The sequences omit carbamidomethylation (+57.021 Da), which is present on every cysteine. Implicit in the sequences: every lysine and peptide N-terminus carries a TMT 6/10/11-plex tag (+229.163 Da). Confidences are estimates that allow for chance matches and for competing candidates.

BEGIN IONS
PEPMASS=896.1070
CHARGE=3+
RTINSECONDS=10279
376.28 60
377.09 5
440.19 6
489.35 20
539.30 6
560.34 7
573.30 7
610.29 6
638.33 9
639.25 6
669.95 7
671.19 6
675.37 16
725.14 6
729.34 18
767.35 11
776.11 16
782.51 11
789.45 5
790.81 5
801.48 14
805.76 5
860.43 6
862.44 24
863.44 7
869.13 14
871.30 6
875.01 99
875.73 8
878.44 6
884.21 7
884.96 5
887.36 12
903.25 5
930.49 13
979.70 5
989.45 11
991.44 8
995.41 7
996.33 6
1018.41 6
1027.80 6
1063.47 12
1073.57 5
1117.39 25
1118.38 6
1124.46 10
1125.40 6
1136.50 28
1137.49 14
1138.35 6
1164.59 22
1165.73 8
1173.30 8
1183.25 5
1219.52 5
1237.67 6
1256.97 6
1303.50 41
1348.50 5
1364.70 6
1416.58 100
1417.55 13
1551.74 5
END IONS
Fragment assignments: 440.19 (y3+) | 539.30 (y4+) | 638.33 (y5+) | 767.35 (y6+) | 995.41 (y8+) | 1124.46 (y9+) | 1237.67 (y10+) | 669.95 (y11++) | 776.11 (y13++) | 979.70 (y16++) | 729.34 (b4+) | 860.43 (b5+) | 989.45 (b6+) | 1136.50 (b7+) | 1348.50 (b9+) | 862.44 (y7-H2O+) | 1125.40 (y9+ isotope) | 1137.49 (b7+ isotope)
Rank 1: WLAEMEM[Oxidation]PDTLEDLEVVQHR, probability 95%
Cleavages seen: 12 of 19; Species: Homo sapiens

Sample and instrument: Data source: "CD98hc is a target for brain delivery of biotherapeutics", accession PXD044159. The sample is from Homo sapiens. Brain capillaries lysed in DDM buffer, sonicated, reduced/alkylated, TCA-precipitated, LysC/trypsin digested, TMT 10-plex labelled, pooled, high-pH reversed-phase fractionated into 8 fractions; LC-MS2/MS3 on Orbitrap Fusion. Digestion enzyme: trypsin. Mass spectrometer: Orbitrap Fusion. Fragmentation method: CID. Fragments were measured at unit resolution, so match them within 0.5 m/z.